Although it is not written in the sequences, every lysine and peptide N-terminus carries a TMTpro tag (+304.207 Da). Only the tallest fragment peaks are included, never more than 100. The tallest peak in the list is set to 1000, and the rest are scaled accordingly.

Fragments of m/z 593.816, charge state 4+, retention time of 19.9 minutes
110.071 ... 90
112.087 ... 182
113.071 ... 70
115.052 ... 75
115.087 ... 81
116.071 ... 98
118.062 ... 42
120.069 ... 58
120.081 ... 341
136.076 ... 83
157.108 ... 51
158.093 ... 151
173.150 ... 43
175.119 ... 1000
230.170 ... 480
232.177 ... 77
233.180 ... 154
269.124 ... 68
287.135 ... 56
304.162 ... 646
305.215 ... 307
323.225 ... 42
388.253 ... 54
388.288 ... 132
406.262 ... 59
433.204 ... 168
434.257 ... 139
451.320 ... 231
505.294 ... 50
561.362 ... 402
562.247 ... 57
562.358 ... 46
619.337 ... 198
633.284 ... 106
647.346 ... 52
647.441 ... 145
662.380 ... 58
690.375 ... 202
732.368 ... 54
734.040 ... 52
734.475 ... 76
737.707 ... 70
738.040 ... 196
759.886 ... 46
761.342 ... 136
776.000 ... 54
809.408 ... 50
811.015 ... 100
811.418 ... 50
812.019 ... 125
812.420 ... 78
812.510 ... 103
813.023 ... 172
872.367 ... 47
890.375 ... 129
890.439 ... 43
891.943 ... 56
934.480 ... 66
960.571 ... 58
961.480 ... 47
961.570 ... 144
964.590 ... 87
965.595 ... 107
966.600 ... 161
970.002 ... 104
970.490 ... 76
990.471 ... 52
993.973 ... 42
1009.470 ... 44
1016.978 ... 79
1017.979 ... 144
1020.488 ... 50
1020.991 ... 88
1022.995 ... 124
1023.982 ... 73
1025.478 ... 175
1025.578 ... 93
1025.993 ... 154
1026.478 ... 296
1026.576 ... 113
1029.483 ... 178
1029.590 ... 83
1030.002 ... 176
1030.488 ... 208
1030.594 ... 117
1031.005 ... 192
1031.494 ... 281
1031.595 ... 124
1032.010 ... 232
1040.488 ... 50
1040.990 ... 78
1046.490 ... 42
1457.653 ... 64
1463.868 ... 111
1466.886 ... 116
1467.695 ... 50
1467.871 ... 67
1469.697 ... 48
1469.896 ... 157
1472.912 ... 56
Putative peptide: EAGGAFGKREQAEEER
How sure: 99%
Close rivals: none close
PTMs: only the fixed ones
Monoisotopic mass: 2371.2377 Da
Backbone bonds with an ion: 11 of 15
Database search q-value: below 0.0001
Species: Homo sapiens
Peak identities:
imm(R-NH3)	112.087
imm(F)	120.081
y1-H2O	157.108
y1-NH3	158.093
y1	175.119
y2-NH3	287.135
y2	304.162
tag ion	305.215
a1	406.262
y3	433.204
b1	434.257
b2	505.294
y4	562.247
b4	619.337
y5	633.284
a5	662.380
b5	690.375
y6	761.342
y7-H2O	872.367
y14^2	934.480
y15-NH3^2	961.480
y15^2	970.002
y8	1046.490

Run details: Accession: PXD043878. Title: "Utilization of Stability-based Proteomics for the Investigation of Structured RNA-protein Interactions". Source species: Homo sapiens. Recorded for this sample: strain: LNCaP; material: nuclear lysate. Digestion protease: trypsin. Fragmentation: HCD; instrument: Orbitrap Exploris 480.